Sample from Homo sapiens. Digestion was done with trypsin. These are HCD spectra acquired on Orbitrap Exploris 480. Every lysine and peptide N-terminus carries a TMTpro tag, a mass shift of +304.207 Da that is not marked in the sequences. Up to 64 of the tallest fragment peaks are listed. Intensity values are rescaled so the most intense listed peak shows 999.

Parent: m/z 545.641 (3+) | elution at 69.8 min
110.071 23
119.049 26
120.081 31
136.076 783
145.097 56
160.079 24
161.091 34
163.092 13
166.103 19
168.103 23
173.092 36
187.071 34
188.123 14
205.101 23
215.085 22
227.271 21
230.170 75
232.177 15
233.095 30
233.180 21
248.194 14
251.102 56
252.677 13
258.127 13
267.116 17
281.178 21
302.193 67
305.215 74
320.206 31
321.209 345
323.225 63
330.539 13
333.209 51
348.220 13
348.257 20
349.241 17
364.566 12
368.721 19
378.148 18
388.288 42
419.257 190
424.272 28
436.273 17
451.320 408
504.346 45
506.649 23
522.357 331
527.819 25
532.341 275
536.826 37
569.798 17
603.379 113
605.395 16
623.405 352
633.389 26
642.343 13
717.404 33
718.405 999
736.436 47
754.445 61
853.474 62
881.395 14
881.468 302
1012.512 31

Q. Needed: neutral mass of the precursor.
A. First m/z − 1.00728, then × 3: 1633.901 Da.

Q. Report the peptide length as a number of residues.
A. The peptide is 9 residues long.

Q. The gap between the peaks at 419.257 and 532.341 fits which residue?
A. It works out to 113.084, which fits leucine or isoleucine (L/I) (residue mass 113.084).

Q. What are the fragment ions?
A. 136.076 -> Imm-Y | 145.097 -> int(TA-CO) | 173.092 -> int(TA) | 187.071 -> int(AD) | 205.101 -> int(MT-CO) | 215.085 -> int(MT-H2O) | 233.095 -> int(MT) | 305.215 -> whole tag | 368.721 -> y4-H2O++ | 419.257 -> b1 | 451.320 -> y1 | 504.346 -> a2 | 522.357 -> y2 | 532.341 -> b2 | 603.379 -> b3 | 605.395 -> y3-H2O | 623.405 -> y3 | 718.405 -> b4 | 736.436 -> y4-H2O | 754.445 -> y4 | 853.474 -> a5 | 881.468 -> b5 | 1012.512 -> b6

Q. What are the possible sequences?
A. NIADYMTAK (prob. 0.99)

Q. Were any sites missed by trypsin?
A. No, none.

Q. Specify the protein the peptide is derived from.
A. Pre-mRNA-processing-splicing factor 8 (PRPF8, Q6P2Q9), residues 1004 to 1012.

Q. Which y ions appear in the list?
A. y1, y2, y3 and y4.